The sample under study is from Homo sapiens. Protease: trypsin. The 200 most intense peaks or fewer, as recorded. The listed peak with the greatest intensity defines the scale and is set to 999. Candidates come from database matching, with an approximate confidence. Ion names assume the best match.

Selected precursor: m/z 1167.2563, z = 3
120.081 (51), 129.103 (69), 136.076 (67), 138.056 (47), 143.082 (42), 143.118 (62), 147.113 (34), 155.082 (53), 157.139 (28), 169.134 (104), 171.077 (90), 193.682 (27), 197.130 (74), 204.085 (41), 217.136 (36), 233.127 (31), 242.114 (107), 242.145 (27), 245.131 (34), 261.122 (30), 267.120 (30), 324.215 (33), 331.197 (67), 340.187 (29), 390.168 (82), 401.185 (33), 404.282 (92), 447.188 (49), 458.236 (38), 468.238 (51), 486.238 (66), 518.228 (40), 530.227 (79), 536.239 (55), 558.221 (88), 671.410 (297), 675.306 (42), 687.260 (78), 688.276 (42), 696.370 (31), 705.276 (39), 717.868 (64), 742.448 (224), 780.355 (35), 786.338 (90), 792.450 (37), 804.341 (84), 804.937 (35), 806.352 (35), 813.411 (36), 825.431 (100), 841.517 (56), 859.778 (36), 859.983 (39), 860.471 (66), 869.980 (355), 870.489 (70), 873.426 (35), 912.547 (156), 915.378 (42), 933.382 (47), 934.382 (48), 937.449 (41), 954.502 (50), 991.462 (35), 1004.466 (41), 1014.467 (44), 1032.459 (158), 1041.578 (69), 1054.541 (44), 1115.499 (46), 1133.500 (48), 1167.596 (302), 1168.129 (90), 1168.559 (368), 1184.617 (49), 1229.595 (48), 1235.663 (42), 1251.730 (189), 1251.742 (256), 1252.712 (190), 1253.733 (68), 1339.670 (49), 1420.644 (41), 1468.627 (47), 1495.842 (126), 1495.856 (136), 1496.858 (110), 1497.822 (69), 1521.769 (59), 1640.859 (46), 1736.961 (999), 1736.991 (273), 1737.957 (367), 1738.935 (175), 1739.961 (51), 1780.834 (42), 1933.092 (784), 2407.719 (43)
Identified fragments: 147.113 y1 +K, 331.197 y3 +PS, 671.410 y6 +PTK(me), 742.448 y7 +A, 841.517 y8 +V, 912.547 y9 +A, 1251.730 y12 +PLE, 1495.856 y14 +PF, 1736.961 y17 +PGS, 1933.092 y19 +PV, 705.276 b6, 804.341 b7 +V, 933.382 b8 +E, 1032.459 b9 +V, 1133.500 b10 +T, 1468.627 b13 +YDG, 129.103 y1-H2O, 859.983 y17-H2O++, 860.471 y17-NH3++, 558.221 b5-H2O, 687.260 b6-H2O, 786.338 b7-H2O, 915.378 b8-H2O, 1115.499 b10-H2O, 155.082 int. GP, 169.134 int. VP-CO, 197.130 int. VP, 217.136 int. PF-CO, 233.127 int. PY-CO, 242.114 int. PGS, 245.131 int. PF, 261.122 int. PY, 340.187 int. PLE, 390.168 int. PYE, 447.188 int. EGPY, 486.238 int. PGSPF, 120.081 F immonium, 136.076 Y immonium, 934.382 b8 isotope, 1496.858 y14 isotope, 1737.957 y17 isotope
Assignment: EEGPYEVEVTYDGVPVPGSPFPLEAVAPTK(me)PSK
ID confidence: fairly high
Competing matches: none close
PTMs: methylation on K30
Formula: C161H243N35O52
Calculated mass: 3498.7446 Da
Error: +0.7 ppm
Share of listed intensity explained: 54%
Bonds covered: 16 of 32
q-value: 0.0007
Observed mass: 3498.747 Da
Residues whose order the peaks leave open: E1-E6, Y11-G13, P15-V16, P17-S19, P20-F21, P22-E24, P28-K30, P31-S32